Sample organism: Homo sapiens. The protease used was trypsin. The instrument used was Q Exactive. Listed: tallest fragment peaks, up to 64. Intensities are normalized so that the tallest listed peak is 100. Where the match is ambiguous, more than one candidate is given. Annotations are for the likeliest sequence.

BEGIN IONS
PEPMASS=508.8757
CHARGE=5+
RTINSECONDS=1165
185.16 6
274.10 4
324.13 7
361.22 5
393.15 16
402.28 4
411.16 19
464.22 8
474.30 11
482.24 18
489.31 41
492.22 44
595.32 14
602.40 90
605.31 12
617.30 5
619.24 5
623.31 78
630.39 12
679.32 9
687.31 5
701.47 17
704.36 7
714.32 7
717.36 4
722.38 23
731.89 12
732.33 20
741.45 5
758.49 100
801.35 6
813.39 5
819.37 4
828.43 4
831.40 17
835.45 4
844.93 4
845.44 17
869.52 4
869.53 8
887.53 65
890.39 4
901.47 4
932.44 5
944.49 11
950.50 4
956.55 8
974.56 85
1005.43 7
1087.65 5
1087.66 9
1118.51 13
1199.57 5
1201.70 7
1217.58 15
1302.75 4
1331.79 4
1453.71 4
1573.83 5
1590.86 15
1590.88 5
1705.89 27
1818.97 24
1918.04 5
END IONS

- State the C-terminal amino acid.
  The residue is lysine (K).

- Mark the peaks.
  274.10 → internal GES
324.13 → b3
393.15 → b4-H2O
402.28 → y3
411.16 → b4
489.31 → y4
492.22 → b5-H2O
595.32 → a6
602.40 → y5
605.31 → b6-H2O
623.31 → b6
701.47 → y6
722.38 → b7
731.89 → y13²⁺
758.49 → y7
844.93 → y15-NH3²⁺
869.52 → y8-H2O
887.53 → y8
950.50 → b9
956.55 → y9-H2O
974.56 → y9
1087.65 → y10
1302.75 → y12
1453.71 → b13
1573.83 → y14-NH3
1590.86 → y14
1705.89 → y15
1818.97 → y16
1918.04 → y17

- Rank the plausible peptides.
  HGESVLVLDKC[Carbamidomethyl]TNLSEGVLSVRK [0.99]

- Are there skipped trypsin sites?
  The count is 2, after K10 and R22.

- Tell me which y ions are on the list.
  y3, y4, y5, y6, y7, y8, y9, y10, y12, y13, y14, y15, y16 and y17.

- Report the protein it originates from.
  Exostosin-2 (EXT2, Q93063), residues 276 to 298.

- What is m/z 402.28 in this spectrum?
  You are looking at y3 at m/z 402.28, which corresponds to the last 3 residues (VRK), charge 1+.